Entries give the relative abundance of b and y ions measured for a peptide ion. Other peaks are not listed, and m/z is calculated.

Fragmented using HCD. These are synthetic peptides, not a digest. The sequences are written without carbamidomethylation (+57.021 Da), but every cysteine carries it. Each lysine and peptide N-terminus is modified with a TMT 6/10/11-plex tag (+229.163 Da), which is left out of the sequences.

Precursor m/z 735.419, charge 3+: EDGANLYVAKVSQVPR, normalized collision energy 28
175.119 27 y1
272.172 69 y2
359.213 29 b1
371.240 15 y3
474.240 98 b2
499.299 12 y4
521.832 10 y7^2
557.351 29 y8^2
586.331 33 y5
606.885 26 y9^2
685.399 36 y6
688.417 15 y10^2
716.341 41 b5
760.430 67 b10^2
801.980 10 y12^2
809.964 59 b11^2
829.425 45 b6
837.499 12 y13^2
853.480 15 b12^2
866.009 100 y14^2
917.509 48 b13^2
923.523 29 y15^2
967.043 47 b14^2
1015.570 14 b15^2
1113.694 26 y8
1212.763 12 y9

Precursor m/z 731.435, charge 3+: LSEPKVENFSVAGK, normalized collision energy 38
343.254 63 b1
376.276 67 y1
430.286 36 b2
433.297 74 y2
504.334 100 y3
507.323 47 b5^2
556.858 17 b6^2
559.329 89 b3
603.403 43 y4
621.379 47 b7^2
678.400 60 b8^2
690.435 49 y5
751.935 29 b9^2
795.451 53 b10^2
817.488 86 y11^2
837.503 30 y6
844.985 23 b11^2
880.503 13 b12^2
925.525 37 y13^2
951.546 24 y7
1080.589 14 y8

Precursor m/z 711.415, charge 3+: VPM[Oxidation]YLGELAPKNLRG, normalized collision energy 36
329.239 100 b1
457.293 10 y6^2
492.811 7 y7^2
549.353 17 y8^2
573.327 7 b3
642.385 7 y10^2
698.927 7 y11^2
736.390 7 b4
780.459 10 y12^2
902.503 7 y14^2
913.578 21 y6
984.615 10 y7
1035.538 3 b7
1097.699 3 y8
1283.763 10 y10

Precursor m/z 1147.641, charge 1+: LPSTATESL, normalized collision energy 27
343.254 88 b1
440.307 4 b2
520.261 2 y5
527.339 13 b3
621.309 2 y6
628.387 21 b4
699.424 35 b5
800.472 20 b6
805.394 100 y8
929.514 52 b7
1016.546 31 b8

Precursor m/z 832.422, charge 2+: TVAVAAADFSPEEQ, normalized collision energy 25
147.076 9 y1
276.119 11 y2
331.218 1 b1
405.162 1 y3
430.286 4 b2
501.323 5 b3
502.214 100 y4
589.246 20 y5
600.392 12 b4
671.429 14 b5
736.315 2 y6
742.466 15 b6
813.503 19 b7
851.342 1 y7
922.379 1 y8
928.530 25 b8
1075.599 32 b9
1162.631 83 b10
1388.726 6 b12
1517.769 4 b13

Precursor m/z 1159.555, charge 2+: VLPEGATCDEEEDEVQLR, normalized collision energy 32
175.119 12 y1
288.203 3 y2
329.239 73 b1
416.262 5 y3
442.323 100 b2
515.330 9 y4
539.375 1 b3
644.373 31 y5
668.418 15 b4
725.440 4 b5
759.400 8 y6
796.477 8 b6
888.442 6 y7
897.524 5 b7
938.897 13 y16^2
995.439 10 y17^2
1017.485 5 y8
1057.555 2 b8
1146.527 17 y9
1172.582 9 b9
1261.554 3 y10
1301.625 2 b10
1421.585 2 y11
1430.667 2 b11
1522.633 3 y12
1559.710 1 b12
1650.691 4 y14
1674.737 3 b13
1876.786 6 y16

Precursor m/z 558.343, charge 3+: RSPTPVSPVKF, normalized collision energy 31
166.086 2 y1
193.639 1 b1^2
237.155 6 b2^2
311.710 1 y3^2
336.206 14 b4^2
360.236 29 y4^2
384.732 6 b5^2
386.271 3 b1
403.752 13 y5^2
434.266 38 b6^2
473.303 3 b2
477.782 55 b7^2
501.813 6 y7^2
523.344 43 y2
526.309 8 b8^2
552.337 25 y8^2
575.843 9 b9^2
622.413 22 y3
671.404 13 b4
719.465 100 y4
806.497 78 y5
867.525 15 b6
905.566 12 y6
954.557 19 b7
1002.619 16 y7
1150.678 4 b9
1200.719 3 y9

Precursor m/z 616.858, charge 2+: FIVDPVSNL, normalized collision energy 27
132.102 3 y1
246.145 24 y2
333.177 30 y3
377.239 3 b1
490.323 8 b2
529.298 6 y5
589.391 17 b3
704.418 100 b4
801.471 20 b5
900.539 69 b6
987.571 25 b7
1101.614 4 b8

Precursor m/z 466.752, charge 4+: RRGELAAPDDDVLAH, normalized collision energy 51
156.077 100 y1
227.114 29 y2
243.484 11 b4^3
271.690 5 b2^2
281.178 1 b5^3
300.201 7 b3^2
304.857 1 b6^3
340.198 8 y3
364.722 45 b4^2
421.264 19 b5^2
439.266 1 y4
456.782 16 b6^2
492.301 3 b7^2
554.293 1 y5
598.341 1 b9^2
841.521 1 b5
912.558 1 b6

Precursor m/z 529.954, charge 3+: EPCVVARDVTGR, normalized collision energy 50
175.119 53 y1
232.140 12 y2
333.188 12 y3
359.213 100 b1
432.257 43 y4
486.783 1 y9^2
521.289 2 b7^2
547.283 17 y5
566.798 2 y10^2
578.803 6 b8^2
615.325 7 y11^2
616.296 49 b3
628.337 2 b9^2
707.372 1 b11^2
715.365 18 b4
814.433 8 b5
885.470 2 b6